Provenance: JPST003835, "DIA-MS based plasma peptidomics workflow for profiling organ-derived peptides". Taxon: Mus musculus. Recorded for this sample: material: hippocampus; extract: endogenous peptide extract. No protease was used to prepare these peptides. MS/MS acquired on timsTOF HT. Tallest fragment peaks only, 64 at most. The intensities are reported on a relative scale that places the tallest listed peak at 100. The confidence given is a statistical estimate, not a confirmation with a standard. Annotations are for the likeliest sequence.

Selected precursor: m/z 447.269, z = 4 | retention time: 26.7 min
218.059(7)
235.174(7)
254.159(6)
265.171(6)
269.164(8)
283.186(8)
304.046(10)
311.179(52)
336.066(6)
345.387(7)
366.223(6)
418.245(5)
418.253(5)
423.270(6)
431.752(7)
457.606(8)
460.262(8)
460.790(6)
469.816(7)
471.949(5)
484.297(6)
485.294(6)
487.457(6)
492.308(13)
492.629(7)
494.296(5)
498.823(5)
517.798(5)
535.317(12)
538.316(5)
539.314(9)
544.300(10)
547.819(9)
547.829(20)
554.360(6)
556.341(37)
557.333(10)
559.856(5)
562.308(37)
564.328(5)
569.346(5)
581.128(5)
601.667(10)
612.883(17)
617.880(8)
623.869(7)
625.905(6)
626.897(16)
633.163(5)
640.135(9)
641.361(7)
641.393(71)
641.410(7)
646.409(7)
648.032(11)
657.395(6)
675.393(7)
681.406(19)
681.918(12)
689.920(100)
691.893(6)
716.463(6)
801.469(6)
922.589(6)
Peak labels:
265.171  y4^2
657.395  y5
492.308  y8^2
556.341  y9^2
612.883  y10^2
641.393  y11^2
689.920  y12^2
492.629  y13^3
254.159  b2
311.179  b3
562.308  b6
675.393  b7
471.949  b13^3
547.829  y9-NH3^2
681.406  y12-NH3^2
544.300  b6-H2O
283.186  a3
Best candidate: RPGPPGLQGRLQRLLQ (prob. 99%)
Theoretical neutral mass: 1785.0486 Da; Share of listed intensity explained: 56%; Backbone bonds with an ion: 10 of 15; Protein's organism: Mus musculus